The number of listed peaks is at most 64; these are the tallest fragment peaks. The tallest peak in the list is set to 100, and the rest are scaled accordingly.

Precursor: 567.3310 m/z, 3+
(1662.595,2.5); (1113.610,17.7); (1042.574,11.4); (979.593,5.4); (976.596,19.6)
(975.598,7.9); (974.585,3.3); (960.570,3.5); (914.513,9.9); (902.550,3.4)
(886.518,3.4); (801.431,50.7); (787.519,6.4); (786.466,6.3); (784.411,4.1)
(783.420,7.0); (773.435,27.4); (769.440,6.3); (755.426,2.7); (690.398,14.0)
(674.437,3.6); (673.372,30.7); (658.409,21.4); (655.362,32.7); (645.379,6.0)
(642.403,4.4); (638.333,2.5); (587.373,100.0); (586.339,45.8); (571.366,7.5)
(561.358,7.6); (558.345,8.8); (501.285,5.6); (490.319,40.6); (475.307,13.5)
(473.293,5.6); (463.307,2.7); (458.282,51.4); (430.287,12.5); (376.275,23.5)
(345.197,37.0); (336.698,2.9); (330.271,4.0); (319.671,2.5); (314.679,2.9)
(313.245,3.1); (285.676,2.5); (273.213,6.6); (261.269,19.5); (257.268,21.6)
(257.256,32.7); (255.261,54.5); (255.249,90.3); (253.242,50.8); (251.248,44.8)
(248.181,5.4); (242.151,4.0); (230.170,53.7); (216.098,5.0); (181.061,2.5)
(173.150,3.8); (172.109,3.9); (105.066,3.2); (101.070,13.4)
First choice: [+229.1629]-DLQSQIQAPNK[+229.1629]
Match probability: 99%
PTMs: a TMT 6/10/11-plex tag on the N-terminus and a TMT 6/10/11-plex tag on K11
Molecular formula: C68[13C]8H128N18[15N]2O23
Precursor mass error: +2.4 ppm
Share of listed intensity explained: 58%
Cleavages seen: 10 of 10
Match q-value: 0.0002
Observed mass: 1698.971 Da
Order not fixed by the main ion series: none
Fragment ions:
376.275  y1
490.319  y2
587.373  y3
658.409  y4
786.466  y5
345.197  b1
458.282  b2
586.339  b3
673.372  b4
801.431  b5
914.513  b6
1042.574  b7
1113.610  b8
473.293  y2-NH3
285.676  y3-NH3^2
769.440  y5-NH3
655.362  b4-H2O
783.420  b5-H2O
784.411  b5-NH3
430.287  a2
558.345  a3
645.379  a4
773.435  a5
886.518  a6
216.098  internal QS
242.151  internal LQ
101.070  immonium Q
230.170  cleaved tag

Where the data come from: Sample from Cyprinodon variegatus. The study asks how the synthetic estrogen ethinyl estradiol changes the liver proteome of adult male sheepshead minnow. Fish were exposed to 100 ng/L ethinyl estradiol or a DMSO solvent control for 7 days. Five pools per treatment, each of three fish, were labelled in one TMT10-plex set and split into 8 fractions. Conditions of this sample: run type: fraction series; material: liver; sex: male; TMT mix: 5 ethinyl estradiol 100 ng/L pools and 5 solvent control (DMSO) pools; time: 7 days exposure. Protease used: trypsin. The peptides were measured on LTQ Orbitrap Elite.